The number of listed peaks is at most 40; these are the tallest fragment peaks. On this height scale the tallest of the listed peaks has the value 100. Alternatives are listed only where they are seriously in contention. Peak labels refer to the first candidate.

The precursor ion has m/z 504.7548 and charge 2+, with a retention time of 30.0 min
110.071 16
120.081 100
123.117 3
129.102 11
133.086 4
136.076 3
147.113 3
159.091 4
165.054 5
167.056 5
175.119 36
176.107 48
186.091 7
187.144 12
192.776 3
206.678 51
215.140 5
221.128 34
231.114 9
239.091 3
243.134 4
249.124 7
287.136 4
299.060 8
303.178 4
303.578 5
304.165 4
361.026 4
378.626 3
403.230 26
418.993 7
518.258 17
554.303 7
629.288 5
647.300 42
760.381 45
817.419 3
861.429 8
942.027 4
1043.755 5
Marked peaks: 175.119: y1 +R | 304.165: y2 +E | 403.230: y3 +V | 518.258: y4 +D | 647.300: y5 +E | 760.381: y6 +I | 861.429: y7 +T | 249.124: b2 +FT | 287.136: y2-NH3 | 629.288: y5-H2O | 231.114: b2-H2O | 221.128: a2 | 187.144: internal TI-CO | 215.140: internal TI | 243.134: internal IE | 120.081: immonium F
Candidate sequences:
1. FTIEDVER | 99%
Mods: none; Chemical formula: C44H69N11O16; Monoisotopic mass: 1007.4924 Da; Error: +2.6 ppm; Share of listed intensity explained: 62%; Bonds covered: 7 of 7; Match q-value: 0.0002; Protein: Quinolinate synthase (nadA, Q8TZL3); Location: 180-187; Order not shown by the fragments: none

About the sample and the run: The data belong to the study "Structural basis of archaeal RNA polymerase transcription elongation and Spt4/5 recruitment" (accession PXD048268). Origin (species): Pyrococcus furiosus. Conditions of this sample: strain: HisOnly; material: His-tag affinity eluate from cell lysate; genotype: plasmid expressing 6xHis-tag only; treatment: pulldown bait: His-tag only (control); time: 12 hours growth; medium: half-strength SME with yeast extract, peptone, pyruvate; setting: 95 °C, anaerobic. The digesting enzyme was trypsin. Acquired on Q Exactive HF.